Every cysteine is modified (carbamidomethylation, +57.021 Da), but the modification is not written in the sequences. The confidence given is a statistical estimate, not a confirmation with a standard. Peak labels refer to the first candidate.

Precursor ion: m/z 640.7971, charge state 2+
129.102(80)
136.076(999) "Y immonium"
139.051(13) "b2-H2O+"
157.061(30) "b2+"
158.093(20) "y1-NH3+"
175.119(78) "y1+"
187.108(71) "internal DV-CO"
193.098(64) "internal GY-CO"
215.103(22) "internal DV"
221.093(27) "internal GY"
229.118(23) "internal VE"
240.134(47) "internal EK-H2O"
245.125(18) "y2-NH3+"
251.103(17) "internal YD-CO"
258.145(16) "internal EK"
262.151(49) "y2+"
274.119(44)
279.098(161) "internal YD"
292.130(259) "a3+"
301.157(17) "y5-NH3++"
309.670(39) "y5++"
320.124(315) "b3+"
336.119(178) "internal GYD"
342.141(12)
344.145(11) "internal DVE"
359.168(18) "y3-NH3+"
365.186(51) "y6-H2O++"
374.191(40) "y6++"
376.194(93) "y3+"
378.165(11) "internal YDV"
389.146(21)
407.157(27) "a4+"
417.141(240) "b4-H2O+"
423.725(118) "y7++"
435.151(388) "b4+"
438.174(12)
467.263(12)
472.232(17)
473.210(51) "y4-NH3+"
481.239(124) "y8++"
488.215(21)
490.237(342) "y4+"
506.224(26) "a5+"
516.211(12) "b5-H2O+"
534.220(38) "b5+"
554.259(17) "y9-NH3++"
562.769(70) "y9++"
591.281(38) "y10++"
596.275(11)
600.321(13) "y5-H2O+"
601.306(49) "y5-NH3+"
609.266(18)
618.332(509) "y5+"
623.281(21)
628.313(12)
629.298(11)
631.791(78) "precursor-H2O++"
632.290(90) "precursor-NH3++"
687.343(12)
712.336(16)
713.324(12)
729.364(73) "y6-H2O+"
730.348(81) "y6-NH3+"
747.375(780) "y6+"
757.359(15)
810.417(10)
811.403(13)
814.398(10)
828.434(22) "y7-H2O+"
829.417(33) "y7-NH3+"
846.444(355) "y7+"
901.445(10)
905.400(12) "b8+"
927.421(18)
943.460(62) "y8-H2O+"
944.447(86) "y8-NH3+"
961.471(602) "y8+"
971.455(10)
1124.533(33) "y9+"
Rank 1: [Acetyl]-GGYDVEKNNSR - 99%
Chemical formula: C52H81N17O21; Monoisotopic mass: 1279.5793 Da; Matched intensity: 94%; From protein: Histone H1.5 (H1-5, P16401); Protein positions: 72-82; Order taken from the database: none

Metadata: Sample source (organism): Homo sapiens. Fragmentation used: HCD.